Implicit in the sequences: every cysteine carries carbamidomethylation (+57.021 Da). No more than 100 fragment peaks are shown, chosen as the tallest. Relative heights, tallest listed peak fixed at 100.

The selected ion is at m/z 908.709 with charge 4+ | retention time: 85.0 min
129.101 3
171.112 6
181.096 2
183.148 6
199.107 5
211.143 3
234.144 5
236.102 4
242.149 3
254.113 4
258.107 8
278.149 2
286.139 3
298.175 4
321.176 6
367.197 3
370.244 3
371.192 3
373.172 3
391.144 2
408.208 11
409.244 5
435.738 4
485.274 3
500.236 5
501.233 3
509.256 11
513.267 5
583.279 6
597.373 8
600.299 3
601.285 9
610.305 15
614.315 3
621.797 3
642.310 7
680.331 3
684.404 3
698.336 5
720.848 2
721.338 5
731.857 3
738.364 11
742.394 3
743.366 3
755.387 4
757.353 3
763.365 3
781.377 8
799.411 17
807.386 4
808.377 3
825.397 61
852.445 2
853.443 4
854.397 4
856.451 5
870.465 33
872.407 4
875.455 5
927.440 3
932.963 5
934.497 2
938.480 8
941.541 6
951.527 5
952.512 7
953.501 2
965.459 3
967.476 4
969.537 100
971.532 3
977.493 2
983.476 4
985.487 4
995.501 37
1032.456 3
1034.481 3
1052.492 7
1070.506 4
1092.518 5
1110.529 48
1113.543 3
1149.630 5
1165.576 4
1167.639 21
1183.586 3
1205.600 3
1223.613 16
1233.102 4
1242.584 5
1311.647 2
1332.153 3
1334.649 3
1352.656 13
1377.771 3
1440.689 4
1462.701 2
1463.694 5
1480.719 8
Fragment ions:
  234.144 y2
  321.176 y3
  408.208 y4
  509.256 y5
  610.305 y6
  738.364 y7
  825.397 y8
  938.480 y9
  995.501 y10
  1110.529 y11
  1223.613 y12
  1352.656 y13
  1480.719 y14
  932.963 y18(2+)
  983.476 y19(2+)
  1233.102 y24(2+)
  1332.153 y26(2+)
  370.244 b3
  597.373 b5
  684.404 b6
  870.465 b8
  435.738 b8(2+)
  969.537 b9
  485.274 b9(2+)
  1167.639 b11
  1377.771 b13
  129.101 y1-H2O
  721.338 y7-NH3
  807.386 y8-H2O
  808.377 y8-NH3
  977.493 y10-H2O
  1092.518 y11-H2O
  1205.600 y12-H2O
  1334.649 y13-H2O
  1462.701 y14-H2O
  1463.694 y14-NH3
  731.857 y14-H2O(2+)
  853.443 b8-NH3
  951.527 b9-H2O
  952.512 b9-NH3
  1149.630 b11-H2O
  875.455 b17-H2O(2+)
  941.541 a9
  171.112 internal AV
  181.096 internal PT-H2O
  183.148 internal PI-CO
  199.107 internal PT
  211.143 internal PI
  242.149 internal QI
  258.107 internal QE
  286.139 internal DAV
  298.175 internal VPT
  371.192 internal IQE
  373.172 internal SDAV
  391.144 internal SSDT
  409.244 internal PTPI
  500.236 internal PISSD
  513.267 internal PSSIQ
  601.285 internal PISSDT
  642.310 internal PSSIQE
Rank 1: KQINISDAVPTPISSDTPSSIQEIDGISQTTSSSK
Reliability: 99%
Mods: none
Elemental formula: C152H255N41O61
Intensity explained: 79%
Cleavages seen: 22 of 34
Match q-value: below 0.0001
Residues the ladder does not order: K1-I3, N4-I5, D7-A8, P10-T11, P12-I13, S14-D16, P18-I21, S34-K35

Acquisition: Taxon: Lathyrus oleraceus. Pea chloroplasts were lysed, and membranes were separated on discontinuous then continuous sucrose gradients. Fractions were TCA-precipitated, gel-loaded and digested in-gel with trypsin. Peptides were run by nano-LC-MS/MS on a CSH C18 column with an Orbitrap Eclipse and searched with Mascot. Proteolytic enzyme: trypsin. MS instrument: Orbitrap Eclipse.